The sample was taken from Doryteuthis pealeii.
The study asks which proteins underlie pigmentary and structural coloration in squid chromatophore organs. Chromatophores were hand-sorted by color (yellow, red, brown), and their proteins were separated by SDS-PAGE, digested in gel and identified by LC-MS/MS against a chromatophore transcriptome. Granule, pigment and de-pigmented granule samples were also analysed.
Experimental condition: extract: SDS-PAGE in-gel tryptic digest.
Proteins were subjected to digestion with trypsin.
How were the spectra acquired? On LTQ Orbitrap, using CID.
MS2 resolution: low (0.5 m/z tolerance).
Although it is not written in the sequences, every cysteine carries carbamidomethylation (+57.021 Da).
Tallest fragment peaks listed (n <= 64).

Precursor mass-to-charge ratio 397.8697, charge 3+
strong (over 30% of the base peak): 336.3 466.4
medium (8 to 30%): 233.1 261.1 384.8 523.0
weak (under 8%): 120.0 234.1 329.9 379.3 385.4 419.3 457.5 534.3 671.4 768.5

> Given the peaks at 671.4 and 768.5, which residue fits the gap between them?
Measured gap 97.1 versus residue mass 97.1: a match to proline (P).

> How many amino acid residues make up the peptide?
9 residues in total.

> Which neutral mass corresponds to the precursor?
With 1.00728 as the proton mass, (m/z − 1.00728) × 3 = 1190.587 Da.

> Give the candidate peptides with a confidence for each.
1. FLYPHDMLR - very strong, 99%

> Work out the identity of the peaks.
466.4 = y7++, 336.3 = y5++, 233.1 = a2, 523.0 = y8++, 384.8 = y6++, 261.1 = b2 or b4++, 457.5 = y7-H2O++, 534.3 = y4, 768.5 = y6, 671.4 = y5, 419.3 = y3

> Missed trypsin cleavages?
No site was missed.

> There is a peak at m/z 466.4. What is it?
m/z 466.4 = y7++; the last 7 residues (YPHDMLR), charge 2+.

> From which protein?
Reflectin-like protein B1 (D3UA45), residues 97 to 105.